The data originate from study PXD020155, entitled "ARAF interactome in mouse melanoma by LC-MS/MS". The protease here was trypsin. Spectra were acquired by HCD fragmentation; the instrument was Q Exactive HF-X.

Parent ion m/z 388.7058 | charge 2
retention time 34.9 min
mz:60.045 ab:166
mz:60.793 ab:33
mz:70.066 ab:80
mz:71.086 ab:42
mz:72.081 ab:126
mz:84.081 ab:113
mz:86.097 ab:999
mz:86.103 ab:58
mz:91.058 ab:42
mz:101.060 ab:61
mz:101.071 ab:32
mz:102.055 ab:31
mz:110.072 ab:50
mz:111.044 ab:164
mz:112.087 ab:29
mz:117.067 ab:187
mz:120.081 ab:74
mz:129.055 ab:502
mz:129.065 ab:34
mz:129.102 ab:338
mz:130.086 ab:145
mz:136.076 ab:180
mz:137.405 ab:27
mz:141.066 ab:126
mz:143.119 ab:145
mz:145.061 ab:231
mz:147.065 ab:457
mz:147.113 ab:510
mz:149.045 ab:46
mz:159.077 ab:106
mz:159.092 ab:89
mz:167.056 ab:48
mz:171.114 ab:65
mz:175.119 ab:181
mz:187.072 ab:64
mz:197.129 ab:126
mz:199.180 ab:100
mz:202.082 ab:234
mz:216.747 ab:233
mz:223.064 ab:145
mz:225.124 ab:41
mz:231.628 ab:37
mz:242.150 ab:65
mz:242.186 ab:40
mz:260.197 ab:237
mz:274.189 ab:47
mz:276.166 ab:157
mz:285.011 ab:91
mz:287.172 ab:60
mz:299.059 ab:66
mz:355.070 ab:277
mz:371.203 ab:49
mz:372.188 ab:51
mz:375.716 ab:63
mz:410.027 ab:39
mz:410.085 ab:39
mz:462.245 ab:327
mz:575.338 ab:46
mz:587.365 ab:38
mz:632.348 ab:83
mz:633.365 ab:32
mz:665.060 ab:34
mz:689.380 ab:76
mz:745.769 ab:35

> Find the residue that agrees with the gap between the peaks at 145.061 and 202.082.
The spacing of 57.021 matches glycine (G), whose residue mass is 57.021.

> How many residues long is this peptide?
Peptide length = 7 residues.

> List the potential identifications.
SGGLWTR (firm)

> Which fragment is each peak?
60.045 a1 | 86.097 L/I immonium | 112.087 R-17 immonium | 117.067 a2 | 145.061 b2 | 159.092 W immonium | 175.119 y1 | 202.082 b3 | 276.166 y2 | 462.245 y3 | 632.348 y5 | 689.380 y6

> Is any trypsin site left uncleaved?
No site was missed.